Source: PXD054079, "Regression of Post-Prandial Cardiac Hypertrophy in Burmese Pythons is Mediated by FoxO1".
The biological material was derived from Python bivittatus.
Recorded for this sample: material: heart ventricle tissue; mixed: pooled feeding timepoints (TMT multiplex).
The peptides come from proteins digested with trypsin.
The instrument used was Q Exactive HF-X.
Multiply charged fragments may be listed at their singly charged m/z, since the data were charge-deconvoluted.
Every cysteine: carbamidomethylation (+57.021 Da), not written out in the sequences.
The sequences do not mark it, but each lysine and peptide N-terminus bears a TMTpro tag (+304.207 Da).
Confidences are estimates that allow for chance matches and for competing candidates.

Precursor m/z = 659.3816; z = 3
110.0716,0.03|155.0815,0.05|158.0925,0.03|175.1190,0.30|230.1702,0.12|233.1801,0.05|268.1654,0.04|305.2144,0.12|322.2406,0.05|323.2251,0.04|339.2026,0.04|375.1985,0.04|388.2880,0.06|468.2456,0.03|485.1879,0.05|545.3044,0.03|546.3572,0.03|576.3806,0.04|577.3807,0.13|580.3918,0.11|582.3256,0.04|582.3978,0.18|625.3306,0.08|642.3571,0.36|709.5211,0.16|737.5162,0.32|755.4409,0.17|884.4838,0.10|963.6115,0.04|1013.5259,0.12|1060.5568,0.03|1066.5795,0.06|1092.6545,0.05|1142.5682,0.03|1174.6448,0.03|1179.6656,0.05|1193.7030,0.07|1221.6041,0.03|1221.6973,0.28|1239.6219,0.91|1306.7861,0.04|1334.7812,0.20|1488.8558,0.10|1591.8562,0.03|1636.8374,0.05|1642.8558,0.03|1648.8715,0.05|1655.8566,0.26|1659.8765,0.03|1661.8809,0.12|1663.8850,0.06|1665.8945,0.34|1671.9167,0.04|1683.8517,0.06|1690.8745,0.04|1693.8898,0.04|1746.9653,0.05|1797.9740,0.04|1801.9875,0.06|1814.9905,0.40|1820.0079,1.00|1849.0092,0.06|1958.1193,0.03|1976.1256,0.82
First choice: KPEEEIPGIAER
Assignment confidence: 99%
Chemical formula: C75[13C]14H148N18[15N]4O27; Monoisotopic mass: 1975.1235 Da; Mass error: -0.3 ppm; Cleavages seen: 10 of 11; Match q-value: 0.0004; Source protein: RNA-binding protein 20 (RBM20, A0A9F2REA0); Location: 356-367; Protein's organism: Python bivittatus; Neutral mass: 1975.123 Da; Residues the ladder does not order: A10-E11
Interpreted peaks: 175.1190 is y1+ | 375.1985 is y3+ | 545.3044 is y5+ | 642.3571 is y6+ | 755.4409 is y7+ | 884.4838 is y8+ | 1013.5259 is y9+ | 1142.5682 is y10+ | 1239.6219 is y11+ | 737.5162 is b1+ | 963.6115 is b3+ | 1092.6545 is b4+ | 1221.6973 is b5+ | 1334.7812 is b6+ | 1488.8558 is b8+ | 158.0925 is y1-NH3+ | 625.3306 is y6-NH3+ | 1221.6041 is y11-H2O+ | 709.5211 is a1+ | 1193.7030 is a5+ | 1306.7861 is a6+ | 1976.1256 is precursor+ | 155.0815 is int PG | 268.1654 is int IPG | 339.2026 is int PGIA | 468.2456 is int PGIAE | 485.1879 is int PEEE | 305.2144 is cleaved tag